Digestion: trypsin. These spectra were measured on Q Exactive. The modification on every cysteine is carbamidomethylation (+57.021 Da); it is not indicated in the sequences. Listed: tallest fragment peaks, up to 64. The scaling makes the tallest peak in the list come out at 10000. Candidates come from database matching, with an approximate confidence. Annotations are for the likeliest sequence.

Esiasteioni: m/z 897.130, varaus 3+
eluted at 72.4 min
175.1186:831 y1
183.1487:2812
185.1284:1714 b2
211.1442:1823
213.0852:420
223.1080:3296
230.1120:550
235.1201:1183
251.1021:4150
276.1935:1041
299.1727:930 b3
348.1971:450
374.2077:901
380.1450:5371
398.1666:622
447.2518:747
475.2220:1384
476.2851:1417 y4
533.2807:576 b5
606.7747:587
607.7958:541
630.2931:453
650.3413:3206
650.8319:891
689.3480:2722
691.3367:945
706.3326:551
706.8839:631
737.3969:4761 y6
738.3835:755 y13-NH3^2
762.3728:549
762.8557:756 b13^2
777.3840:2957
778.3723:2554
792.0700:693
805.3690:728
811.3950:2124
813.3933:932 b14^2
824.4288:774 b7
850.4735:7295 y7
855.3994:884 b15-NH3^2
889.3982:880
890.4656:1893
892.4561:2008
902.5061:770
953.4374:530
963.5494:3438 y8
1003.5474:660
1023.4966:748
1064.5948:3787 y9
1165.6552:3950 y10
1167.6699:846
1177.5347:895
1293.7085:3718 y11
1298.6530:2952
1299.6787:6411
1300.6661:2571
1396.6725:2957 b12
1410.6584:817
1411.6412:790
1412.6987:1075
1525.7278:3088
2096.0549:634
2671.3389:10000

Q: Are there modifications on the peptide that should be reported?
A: Yep: oxidation on M10.

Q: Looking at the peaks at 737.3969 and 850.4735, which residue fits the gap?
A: A gap of 113.0766 fits leucine or isoleucine (L/I), residue mass 113.0841.

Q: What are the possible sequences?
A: LANPHYKPEM(+15.99)QAQTTLINFTVTR [very high]